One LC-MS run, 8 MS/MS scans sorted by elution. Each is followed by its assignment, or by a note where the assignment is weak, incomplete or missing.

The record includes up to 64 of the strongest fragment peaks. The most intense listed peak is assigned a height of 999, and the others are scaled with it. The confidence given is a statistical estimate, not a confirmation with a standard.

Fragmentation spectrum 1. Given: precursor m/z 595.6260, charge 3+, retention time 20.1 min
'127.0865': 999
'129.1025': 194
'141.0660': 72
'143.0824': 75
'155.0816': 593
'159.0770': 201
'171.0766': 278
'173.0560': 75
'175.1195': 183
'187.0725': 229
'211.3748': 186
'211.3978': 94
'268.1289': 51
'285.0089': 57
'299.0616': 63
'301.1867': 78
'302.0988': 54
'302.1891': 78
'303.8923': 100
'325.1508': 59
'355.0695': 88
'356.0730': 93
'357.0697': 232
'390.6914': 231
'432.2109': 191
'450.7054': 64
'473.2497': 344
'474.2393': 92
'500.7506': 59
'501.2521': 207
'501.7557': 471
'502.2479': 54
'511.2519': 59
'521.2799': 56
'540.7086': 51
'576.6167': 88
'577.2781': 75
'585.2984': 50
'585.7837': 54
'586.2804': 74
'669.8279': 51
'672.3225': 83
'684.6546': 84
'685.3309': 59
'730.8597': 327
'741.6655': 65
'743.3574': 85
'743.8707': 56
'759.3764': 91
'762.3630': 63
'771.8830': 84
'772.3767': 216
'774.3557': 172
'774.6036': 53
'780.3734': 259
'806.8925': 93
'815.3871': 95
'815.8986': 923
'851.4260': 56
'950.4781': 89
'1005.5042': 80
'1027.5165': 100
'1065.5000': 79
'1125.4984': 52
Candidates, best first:
1. GPP[Oxidation]GPP[Oxidation]GKDGLP[Oxidation]GHP[Oxidation]GQR - less likely, 35%
Fragment ions: a2+ = 127.0865; y16++ = 815.8986; b2+ = 155.0816; y4+ = 473.2497; y14++ = 730.8597; int P[Oxidation]G = 171.0766; y7+ = 780.3734; y7++ = 390.6914; y1+ = 175.1195; y16-H2O++ = 806.8925; y15++ = 759.3764; y9+ = 950.4781; y17+++ = 576.6167; b11+ = 1005.5042; y10+ = 1065.5000; int P[Oxidation]G-CO = 143.0824; int DG = 173.0560; b4+ = 325.1508; int PP[Oxidation]GKD = 511.2519; b3+ = 268.1289

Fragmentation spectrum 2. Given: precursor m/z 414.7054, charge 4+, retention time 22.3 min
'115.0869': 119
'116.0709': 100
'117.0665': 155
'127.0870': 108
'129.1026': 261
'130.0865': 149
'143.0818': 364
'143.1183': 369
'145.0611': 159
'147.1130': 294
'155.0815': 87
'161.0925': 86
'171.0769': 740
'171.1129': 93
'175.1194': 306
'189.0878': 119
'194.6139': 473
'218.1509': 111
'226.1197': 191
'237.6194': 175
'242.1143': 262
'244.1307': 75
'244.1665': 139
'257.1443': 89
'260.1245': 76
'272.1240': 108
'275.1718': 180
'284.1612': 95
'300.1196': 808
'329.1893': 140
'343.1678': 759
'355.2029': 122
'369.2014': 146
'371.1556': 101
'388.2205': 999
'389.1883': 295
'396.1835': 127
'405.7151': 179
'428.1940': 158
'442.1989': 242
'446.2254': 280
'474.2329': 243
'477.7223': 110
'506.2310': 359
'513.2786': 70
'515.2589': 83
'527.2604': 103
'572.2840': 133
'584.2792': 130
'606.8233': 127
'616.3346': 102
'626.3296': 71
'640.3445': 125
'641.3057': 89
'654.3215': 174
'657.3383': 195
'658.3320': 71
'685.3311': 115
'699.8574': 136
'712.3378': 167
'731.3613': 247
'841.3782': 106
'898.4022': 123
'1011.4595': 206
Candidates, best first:
1. GSP[Oxidation]GEAGRP[Oxidation]GEAGLP[Oxidation]GAK - more likely than not, 70%
Fragment ions: y4+ = 388.2205; int P[Oxidation]GE = 300.1196; y4++ = 194.6139; y1+ = 147.1130; int P[Oxidation]GA = 242.1143; y1-H2O+ = 129.1026; y3+ = 275.1718; b2+ = 145.0611; a2+ = 117.0665; y1-NH3+ = 130.0865; y15++ = 699.8574; int P[Oxidation]GEAGR = 584.2792; y13++ = 606.8233; b10+ = 898.4022; y2+ = 218.1509; b9+ = 841.3782; int P[Oxidation]GEA = 371.1556; int GLP[Oxidation] = 284.1612

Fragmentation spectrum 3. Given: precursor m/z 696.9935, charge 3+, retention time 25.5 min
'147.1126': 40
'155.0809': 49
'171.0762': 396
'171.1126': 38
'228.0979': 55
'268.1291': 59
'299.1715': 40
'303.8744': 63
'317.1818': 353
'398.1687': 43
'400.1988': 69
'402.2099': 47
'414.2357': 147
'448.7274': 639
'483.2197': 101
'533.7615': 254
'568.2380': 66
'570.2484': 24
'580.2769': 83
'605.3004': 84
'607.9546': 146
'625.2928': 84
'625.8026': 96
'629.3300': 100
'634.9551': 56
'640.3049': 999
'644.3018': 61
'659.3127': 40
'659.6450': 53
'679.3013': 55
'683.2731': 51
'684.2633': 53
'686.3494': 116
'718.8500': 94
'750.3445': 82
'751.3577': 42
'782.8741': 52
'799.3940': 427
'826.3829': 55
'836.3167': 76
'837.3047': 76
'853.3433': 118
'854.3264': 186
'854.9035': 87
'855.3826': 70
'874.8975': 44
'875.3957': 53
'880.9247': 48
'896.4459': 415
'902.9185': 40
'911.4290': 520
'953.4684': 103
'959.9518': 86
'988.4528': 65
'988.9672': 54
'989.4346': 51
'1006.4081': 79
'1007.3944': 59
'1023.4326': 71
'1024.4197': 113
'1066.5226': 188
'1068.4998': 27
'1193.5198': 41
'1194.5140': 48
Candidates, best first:
1. GLP[Oxidation]GP[Oxidation]P[Oxidation]GNNGNP[Oxidation]GPP[Oxidation]GPSGAP[Oxidation]GK - less likely, 35%
Fragment ions: y10++ = 448.7274; y9+ = 799.3940; y10+ = 896.4459; y3+ = 317.1818; y12++ = 533.7615; y12+ = 1066.5226; y8+ = 686.3494; y11+ = 953.4684; int P[Oxidation]GPSGA = 483.2197; y7+ = 629.3300; y9++ = 400.1988; int P[Oxidation]GP[Oxidation]P[Oxidation]GN = 568.2380; int P[Oxidation]GP = 268.1291; y19++ iso1 = 875.3957; b13+ iso1 = 1194.5140; y19++ = 874.8975; int P[Oxidation]P[Oxidation]GN = 398.1687; b13+ = 1193.5198; y1+ = 147.1126; y3-H2O+ = 299.1715; b2+ = 171.1126

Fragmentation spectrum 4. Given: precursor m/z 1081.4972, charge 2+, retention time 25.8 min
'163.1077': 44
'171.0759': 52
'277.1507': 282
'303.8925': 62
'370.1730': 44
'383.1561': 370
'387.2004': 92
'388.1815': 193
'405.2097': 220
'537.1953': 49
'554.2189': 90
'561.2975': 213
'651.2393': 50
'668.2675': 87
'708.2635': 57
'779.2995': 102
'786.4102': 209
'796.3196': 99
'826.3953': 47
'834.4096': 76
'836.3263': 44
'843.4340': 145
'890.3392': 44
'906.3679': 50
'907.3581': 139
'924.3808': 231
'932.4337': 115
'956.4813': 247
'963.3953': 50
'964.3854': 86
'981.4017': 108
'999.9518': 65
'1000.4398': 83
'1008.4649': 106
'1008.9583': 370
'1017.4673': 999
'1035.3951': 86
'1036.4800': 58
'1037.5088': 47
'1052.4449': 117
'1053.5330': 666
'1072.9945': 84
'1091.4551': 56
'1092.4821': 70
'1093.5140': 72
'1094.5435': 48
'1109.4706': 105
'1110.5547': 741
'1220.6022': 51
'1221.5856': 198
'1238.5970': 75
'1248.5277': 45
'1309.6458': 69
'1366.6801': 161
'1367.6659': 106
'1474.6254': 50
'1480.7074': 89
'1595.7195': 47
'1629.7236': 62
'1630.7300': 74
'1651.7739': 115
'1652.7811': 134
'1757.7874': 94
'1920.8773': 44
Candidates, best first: unknown

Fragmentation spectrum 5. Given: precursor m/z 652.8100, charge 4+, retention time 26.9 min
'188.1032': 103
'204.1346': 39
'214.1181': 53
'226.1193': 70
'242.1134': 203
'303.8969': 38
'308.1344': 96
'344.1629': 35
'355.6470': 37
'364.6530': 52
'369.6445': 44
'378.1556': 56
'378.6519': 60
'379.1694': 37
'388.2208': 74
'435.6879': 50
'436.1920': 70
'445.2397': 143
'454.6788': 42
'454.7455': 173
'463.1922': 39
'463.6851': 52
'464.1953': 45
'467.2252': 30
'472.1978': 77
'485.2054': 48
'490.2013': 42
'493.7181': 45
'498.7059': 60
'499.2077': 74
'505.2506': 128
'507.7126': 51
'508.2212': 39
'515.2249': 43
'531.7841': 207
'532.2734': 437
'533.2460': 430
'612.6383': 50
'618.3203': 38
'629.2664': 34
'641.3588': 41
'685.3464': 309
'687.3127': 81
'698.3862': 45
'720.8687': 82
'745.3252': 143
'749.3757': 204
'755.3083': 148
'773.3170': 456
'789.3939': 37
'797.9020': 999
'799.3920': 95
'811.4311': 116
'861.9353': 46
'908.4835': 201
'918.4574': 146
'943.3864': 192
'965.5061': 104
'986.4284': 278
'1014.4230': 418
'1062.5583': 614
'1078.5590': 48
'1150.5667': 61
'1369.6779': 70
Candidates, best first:
1. GDRGENGSP[Oxidation]GAPGAP[Oxidation]GHPGPP[Oxidation]GPVGPSGK - more likely than not, 70%
Fragment ions: y18++ = 797.9020; y12+ = 1062.5583; b8+ = 773.3170; y18+++ = 532.2734; int PGAP[Oxidation]GH = 533.2460; b11+ = 1014.4230; y15++ = 685.3464; a11+ = 986.4284; y12++ = 531.7841; y17++ = 749.3757; int P[Oxidation]GA = 242.1134; y10+ = 908.4835; b10+ = 943.3864; y10++ = 454.7455; b8-H2O+ = 755.3083; y21++ = 918.4574; a8+ = 745.3252; y5+ = 445.2397; y9+ = 811.4311; y11+ = 965.5061; int P[Oxidation]GH = 308.1344; y16++ = 720.8687; b10++ = 472.1978; y4+ = 388.2208; b11-NH3++ = 499.2077; int GAP = 226.1193; y15+ = 1369.6779; b11-H2O++ = 498.7059; b8-NH3++ = 378.6519; b8-H2O++ = 378.1556; y5-H2O++ = 214.1181; b10-NH3++ = 463.6851; b11++ = 507.7126; y21+++ = 612.6383; y20++ = 861.9353; y8+ = 698.3862; b5+ = 515.2249; y7+ = 641.3588; y2+ = 204.1346; b10-H2O++ = 463.1922; int AP[Oxidation]GH = 379.1694; y18-NH3++ = 789.3939; b6+ = 629.2664; int P[Oxidation]GAPGA = 467.2252

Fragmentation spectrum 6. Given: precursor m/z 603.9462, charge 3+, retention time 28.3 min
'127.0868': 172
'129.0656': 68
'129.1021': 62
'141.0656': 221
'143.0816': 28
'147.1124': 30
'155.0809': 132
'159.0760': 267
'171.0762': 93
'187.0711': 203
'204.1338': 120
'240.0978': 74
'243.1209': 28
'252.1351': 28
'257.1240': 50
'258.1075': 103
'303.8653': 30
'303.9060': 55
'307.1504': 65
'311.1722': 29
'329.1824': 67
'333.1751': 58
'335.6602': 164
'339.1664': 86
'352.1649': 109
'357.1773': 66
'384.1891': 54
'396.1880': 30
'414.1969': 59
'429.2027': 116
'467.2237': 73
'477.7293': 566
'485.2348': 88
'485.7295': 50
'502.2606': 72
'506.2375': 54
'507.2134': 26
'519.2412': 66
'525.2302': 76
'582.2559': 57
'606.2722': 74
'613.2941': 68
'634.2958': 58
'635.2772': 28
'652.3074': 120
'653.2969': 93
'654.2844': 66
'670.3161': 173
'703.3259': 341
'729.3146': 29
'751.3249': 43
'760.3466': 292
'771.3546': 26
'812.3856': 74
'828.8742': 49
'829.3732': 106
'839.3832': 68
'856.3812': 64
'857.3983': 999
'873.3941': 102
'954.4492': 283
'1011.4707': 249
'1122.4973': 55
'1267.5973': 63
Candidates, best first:
1. GEP[Oxidation]GSVGAQGPPGPSGEEGK - more likely than not, 70%
Fragment ions: y9+ = 857.3983; y10++ = 477.7293; y7+ = 703.3259; y8+ = 760.3466; y10+ = 954.4492; a2+ = 159.0760; y11+ = 1011.4707; b2+ = 187.0711; int GP-CO = 127.0868; int GP = 155.0809; y2+ = 204.1338; y9++ = 429.2027; y7++ = 352.1649; int P[Oxidation]GS = 258.1075; int P[Oxidation]G = 171.0762; int P[Oxidation]GSVGA = 485.2348; int PGPS = 339.1664; b6-H2O+ = 525.2302; int P[Oxidation]GS-H2O = 240.0978; y6+ = 606.2722; y18++ = 812.3856; int GA = 129.0656; y9-H2O+ = 839.3832; y5+ = 519.2412; int P[Oxidation]GSV = 357.1773; b10+ = 856.3812; y14+ = 1267.5973; y1-H2O+ = 129.1021; int P[Oxidation]GSVG = 414.1969; y3+ = 333.1751; y14++ = 634.2958; b7-H2O+ = 582.2559; y12-NH3+ = 1122.4973; y11++ = 506.2375; int GAQ = 257.1240; int PGPSG = 396.1880; y1+ = 147.1124; int P[Oxidation]G-CO = 143.0816; int GPP = 252.1351

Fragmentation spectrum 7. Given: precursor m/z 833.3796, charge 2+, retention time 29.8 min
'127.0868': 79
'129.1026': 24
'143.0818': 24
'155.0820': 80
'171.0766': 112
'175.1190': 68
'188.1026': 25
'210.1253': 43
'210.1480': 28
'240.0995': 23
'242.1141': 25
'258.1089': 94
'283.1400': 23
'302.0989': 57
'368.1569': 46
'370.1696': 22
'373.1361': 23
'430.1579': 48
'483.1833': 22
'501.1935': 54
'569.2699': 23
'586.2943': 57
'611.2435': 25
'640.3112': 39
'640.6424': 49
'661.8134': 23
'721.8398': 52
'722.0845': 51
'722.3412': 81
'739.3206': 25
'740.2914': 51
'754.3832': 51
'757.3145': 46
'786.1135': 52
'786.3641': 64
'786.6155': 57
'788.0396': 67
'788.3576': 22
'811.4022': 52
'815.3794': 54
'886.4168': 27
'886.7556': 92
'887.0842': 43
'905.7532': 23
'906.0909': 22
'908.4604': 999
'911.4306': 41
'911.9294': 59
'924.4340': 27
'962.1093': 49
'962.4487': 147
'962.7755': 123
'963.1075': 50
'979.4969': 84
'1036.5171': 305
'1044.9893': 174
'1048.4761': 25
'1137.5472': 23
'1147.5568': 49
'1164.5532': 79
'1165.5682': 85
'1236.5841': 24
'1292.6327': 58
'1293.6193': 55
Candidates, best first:
1. DGEAGAQ[Deamidated]GAPGPAGPAGER - highly likely, 85%
2. DGEAGAQGAPGPAGPAGER via the M+1 peak - less likely, 15%
Fragment ions for the leading candidate: y10+ = 908.4604; y12+ = 1036.5171; int GEA = 258.1089; y13+ = 1165.5682; y11+ = 979.4969; int PG = 155.0820; int PG-CO = 127.0868; y1+ = 175.1190; y6+ = 586.2943; b3+ = 302.0989; y15+ = 1293.6193; b6+ = 501.1935; y9+ = 811.4022; b9-H2O+ = 740.2914; y8+ = 754.3832; y13-H2O+ = 1147.5568; b5+ = 430.1579; y7-NH3+ = 640.3112; int GAPG = 283.1400; b4+ = 373.1361; int GEA-H2O = 240.0995; y6-NH3+ = 569.2699; b6-H2O+ = 483.1833

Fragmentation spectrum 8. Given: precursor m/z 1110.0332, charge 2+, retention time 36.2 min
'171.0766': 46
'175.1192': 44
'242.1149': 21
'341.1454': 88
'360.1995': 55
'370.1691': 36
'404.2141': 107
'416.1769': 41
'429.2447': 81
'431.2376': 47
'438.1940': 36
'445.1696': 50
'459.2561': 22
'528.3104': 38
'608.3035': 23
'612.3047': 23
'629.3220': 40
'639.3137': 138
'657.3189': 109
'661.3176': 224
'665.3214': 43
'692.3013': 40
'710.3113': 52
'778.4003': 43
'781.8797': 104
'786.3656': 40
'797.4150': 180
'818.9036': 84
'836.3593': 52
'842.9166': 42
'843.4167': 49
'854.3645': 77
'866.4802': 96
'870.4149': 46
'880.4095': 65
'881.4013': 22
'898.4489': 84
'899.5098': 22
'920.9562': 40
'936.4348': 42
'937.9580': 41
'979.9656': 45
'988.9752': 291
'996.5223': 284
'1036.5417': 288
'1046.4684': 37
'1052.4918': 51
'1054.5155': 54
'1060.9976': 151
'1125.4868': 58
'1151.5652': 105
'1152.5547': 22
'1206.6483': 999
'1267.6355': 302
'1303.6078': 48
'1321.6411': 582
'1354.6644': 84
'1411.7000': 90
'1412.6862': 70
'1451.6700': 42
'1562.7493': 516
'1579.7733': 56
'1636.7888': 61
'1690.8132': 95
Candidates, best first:
1. GETGALGAP[Oxidation]GAP[Oxidation]GPP[Oxidation]GSP[Oxidation]GPAGPTGK - less likely, 35%
Fragment ions: y15+ = 1321.6411; y18+ = 1562.7493; y15++ = 661.3176; y9+ = 797.4150; b8-H2O+ = 639.3137; b8+ = 657.3189; y13+ = 1151.5652; y18++ = 781.8797; y20+ = 1690.8132; b11-H2O+ = 880.4095; y12+ = 1054.5155; y15-H2O+ = 1303.6078; y22++ = 937.9580; b5+ = 416.1769; a8+ = 629.3220; y5+ = 459.2561; int GAP[Oxidation] = 242.1149

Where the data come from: The sample is from Mus musculus. The study asks how internal organs heal injuries, tracing preexisting extracellular matrix labeled with NHS-biotin (EZ-LINK) on the mesothelial surface of peritoneum, liver and cecum. Twenty-four hours after injury at a site distant from the label, labeled matrix from the original patch and from the wound was pulled down and analysed by proteomics to compare organ-specific matrix composition. Digestion protease: trypsin. The measurements used Q Exactive HF as the mass spectrometer and HCD for fragmentation.